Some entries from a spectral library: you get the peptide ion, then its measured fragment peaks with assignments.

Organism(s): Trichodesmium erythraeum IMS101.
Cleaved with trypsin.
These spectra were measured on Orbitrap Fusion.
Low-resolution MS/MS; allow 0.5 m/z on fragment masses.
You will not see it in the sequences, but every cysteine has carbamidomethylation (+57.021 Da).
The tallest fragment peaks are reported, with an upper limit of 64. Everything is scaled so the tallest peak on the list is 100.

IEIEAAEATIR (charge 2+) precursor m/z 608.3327
1. 129.13 = 5
2. 136.07 = 7
3. 147.10 = 4
4. 169.15 = 4
5. 175.10 = 15 y1+
6. 187.14 = 6
7. 197.08 = 10
8. 201.08 = 5
9. 215.14 = 71 a2+
10. 216.10 = 5
11. 221.08 = 6
12. 225.07 = 6 b2-H2O+
13. 231.08 = 4
14. 233.08 = 4
15. 243.09 = 80 b2+
16. 244.09 = 9
17. 271.13 = 4 y2-NH3+
18. 272.12 = 7
19. 288.18 = 4 y2+
20. 314.08 = 7
21. 332.11 = 5
22. 333.16 = 4
23. 354.10 = 6
24. 356.12 = 7 b3+
25. 372.16 = 7 y3-NH3+
26. 389.15 = 5 y3+
27. 424.97 = 3
28. 426.15 = 4
29. 443.11 = 6 y4-NH3+
30. 444.13 = 4
31. 445.16 = 4
32. 460.22 = 28 y4+
33. 461.16 = 5 y4+ 13C
34. 555.18 = 4
35. 557.20 = 3
36. 558.19 = 3
37. 571.27 = 5 y5-H2O+
38. 588.22 = 40
39. 589.26 = 45 y5+
40. 590.26 = 12 y5+ 13C
41. 660.28 = 43 y6+
42. 661.29 = 13 y6+ 13C
43. 731.33 = 100 y7+
44. 732.31 = 28 y7+ 13C
45. 733.29 = 5
46. 751.26 = 12
47. 752.28 = 8
48. 842.32 = 14 y8-H2O+
49. 843.34 = 5
50. 852.34 = 11
51. 853.35 = 7
52. 860.35 = 95 y8+
53. 860.91 = 4
54. 861.36 = 27
55. 862.33 = 3
56. 973.39 = 84 y9+
57. 973.89 = 5
58. 974.44 = 34
59. 999.43 = 5
60. 1000.35 = 5
61. 1001.36 = 4
62. 1084.47 = 7 y10-H2O+
63. 1102.47 = 20 y10+
64. 1103.48 = 9 y10+ 13C
Conf.: confident

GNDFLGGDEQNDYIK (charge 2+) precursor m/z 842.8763
1. 235.10 = 13
2. 243.13 = 15 y2-NH3+
3. 269.95 = 20 b3-NH3+
4. 287.08 = 69 b3+
5. 355.16 = 18
6. 370.11 = 13
7. 389.11 = 51
8. 399.19 = 17
9. 400.23 = 22
10. 406.08 = 21 a4+ or y3-NH3+
11. 417.02 = 16 b4-NH3+
12. 423.13 = 29 y3+
13. 469.19 = 19
14. 502.17 = 19
15. 522.17 = 17
16. 538.15 = 15 y4+
17. 540.17 = 20
18. 568.22 = 18
19. 569.18 = 13
20. 576.72 = 15
21. 584.11 = 14
22. 602.16 = 13
23. 605.18 = 16
24. 610.96 = 15
25. 638.00 = 14
26. 641.16 = 17
27. 643.79 = 13
28. 695.56 = 16
29. 699.13 = 15
30. 729.63 = 13
31. 737.79 = 13
32. 743.18 = 13
33. 757.56 = 24 y13++
34. 758.00 = 27
35. 763.81 = 36
36. 769.78 = 13
37. 778.42 = 25
38. 779.40 = 16
39. 780.29 = 15
40. 785.14 = 31
41. 802.31 = 16
42. 819.30 = 32
43. 822.33 = 14
44. 827.22 = 14
45. 833.36 = 13
46. 833.90 = 42 parent-H2O++
47. 835.49 = 19
48. 845.72 = 19
49. 846.36 = 13
50. 864.99 = 17
51. 876.29 = 85
52. 877.28 = 33
53. 884.84 = 36
54. 909.75 = 13
55. 1046.40 = 73
56. 1047.40 = 37
57. 1081.41 = 21 y9+
58. 1138.40 = 100 y10+
59. 1139.43 = 42 y10+ 13C
60. 1145.52 = 26
61. 1251.41 = 15 y11+
62. 1258.52 = 49
63. 1259.52 = 37
64. 1415.66 = 13
Conf.: confident